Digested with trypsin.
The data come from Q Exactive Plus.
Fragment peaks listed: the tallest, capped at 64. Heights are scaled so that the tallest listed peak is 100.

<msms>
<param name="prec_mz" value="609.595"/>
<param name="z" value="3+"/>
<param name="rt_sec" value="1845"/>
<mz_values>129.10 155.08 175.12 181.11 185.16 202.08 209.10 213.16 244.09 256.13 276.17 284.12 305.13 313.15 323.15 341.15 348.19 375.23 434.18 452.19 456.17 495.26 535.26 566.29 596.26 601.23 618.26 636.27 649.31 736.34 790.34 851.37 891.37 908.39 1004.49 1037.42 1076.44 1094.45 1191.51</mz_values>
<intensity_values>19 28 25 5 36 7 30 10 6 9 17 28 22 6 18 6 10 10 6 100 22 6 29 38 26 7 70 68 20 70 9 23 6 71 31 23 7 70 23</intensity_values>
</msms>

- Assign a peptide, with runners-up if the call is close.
    HANEPSPGEGDSNC[Carbamidomethyl]VTR - 0.99

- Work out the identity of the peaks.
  {"internal-PG": 155.08, "y1": 175.12, "a2": 181.11, "internal-SN": 202.08, "b2": 209.10, "internal-NE": 244.09, "y2": 276.17, "internal-PGE": 284.12, "b3-18": 305.13, "b3": 323.15, "internal-NEP": 341.15, "y3": 375.23, "b4-18": 434.18, "b4": 452.19, "internal-PGEGD": 456.17, "y4": 535.26, "y11^2": 596.26, "b6-18": 618.26, "b6": 636.27, "y5": 649.31, "y6": 736.34, "b8": 790.34, "y7": 851.37, "y8-17": 891.37, "y8": 908.39, "y9": 1037.42, "y10-18": 1076.44, "y10": 1094.45, "y11": 1191.51}

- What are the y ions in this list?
  y1, y2, y3, y4, y5, y6, y7, y8, y9, y10 and y11.

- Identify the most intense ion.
  The peak at m/z 452.19 belongs to b4, i.e. the first 4 residues (HANE), charge 1+.